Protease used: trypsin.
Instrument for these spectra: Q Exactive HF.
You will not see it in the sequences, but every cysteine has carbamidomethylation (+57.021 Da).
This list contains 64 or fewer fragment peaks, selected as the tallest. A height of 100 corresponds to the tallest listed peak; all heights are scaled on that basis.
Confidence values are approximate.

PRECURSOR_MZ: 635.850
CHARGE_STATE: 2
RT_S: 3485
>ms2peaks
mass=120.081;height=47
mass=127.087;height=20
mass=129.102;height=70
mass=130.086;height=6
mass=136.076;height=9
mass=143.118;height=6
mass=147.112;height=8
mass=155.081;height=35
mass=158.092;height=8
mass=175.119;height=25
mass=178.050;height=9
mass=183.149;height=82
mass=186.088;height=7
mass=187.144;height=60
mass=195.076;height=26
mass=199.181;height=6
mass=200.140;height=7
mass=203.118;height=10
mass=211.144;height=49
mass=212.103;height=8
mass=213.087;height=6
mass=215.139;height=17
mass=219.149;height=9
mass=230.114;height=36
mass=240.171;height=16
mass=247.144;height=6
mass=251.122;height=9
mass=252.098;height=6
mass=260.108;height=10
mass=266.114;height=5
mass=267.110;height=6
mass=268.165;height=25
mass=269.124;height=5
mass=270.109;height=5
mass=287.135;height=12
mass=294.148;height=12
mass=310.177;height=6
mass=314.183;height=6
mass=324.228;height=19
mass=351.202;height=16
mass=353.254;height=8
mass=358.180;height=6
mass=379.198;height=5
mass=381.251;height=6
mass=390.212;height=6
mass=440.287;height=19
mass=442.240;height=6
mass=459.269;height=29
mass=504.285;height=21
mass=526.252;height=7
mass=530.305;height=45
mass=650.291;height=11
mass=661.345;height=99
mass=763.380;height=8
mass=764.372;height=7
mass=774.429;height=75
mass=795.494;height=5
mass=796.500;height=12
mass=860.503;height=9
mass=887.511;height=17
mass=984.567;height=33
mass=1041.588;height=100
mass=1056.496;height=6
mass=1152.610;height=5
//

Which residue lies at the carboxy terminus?
Arginine, symbol R.

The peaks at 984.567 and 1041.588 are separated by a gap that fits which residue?
The residue mass of glycine (G) is 57.021, which matches the gap of 57.021.

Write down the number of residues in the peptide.
Residues: 13.

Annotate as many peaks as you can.
175.119: y1 +R
459.269: y5
530.305: y6 +A
661.345: y7 +M
774.429: y8 +I
887.511: y9 +I
984.567: y10 +P
1041.588: y11 +G
230.114: b2 +TQ
287.135: b3 +G
158.092: y1-NH3
314.183: y3-NH3
442.240: y5-NH3
1152.610: y12-NH3
212.103: b2-H2O
213.087: b2-NH3
269.124: b3-H2O
270.109: b3-NH3
127.087: internal GP-CO
155.081: internal GP
183.149: internal PI-CO
186.088: internal QG
211.144: internal PI
260.108: internal MAG
268.165: internal GPI
324.228: internal PII
381.251: internal GPII

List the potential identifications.
TQGPIIMAGAGVR
ID confidence: 99%

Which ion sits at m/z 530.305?
At m/z 530.305 the ion is y6, which denotes the last 6 residues (AGAGVR), charge 1+.

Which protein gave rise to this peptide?
PF03932 family protein CutC (cutC, B4ETN7, Proteus mirabilis), residues 168 to 180.

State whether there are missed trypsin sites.
Missed cleavages: none.

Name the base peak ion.
For m/z 1041.588, the assignment is y11: the last 11 residues (GPIIMAGAGVR), charge 1+.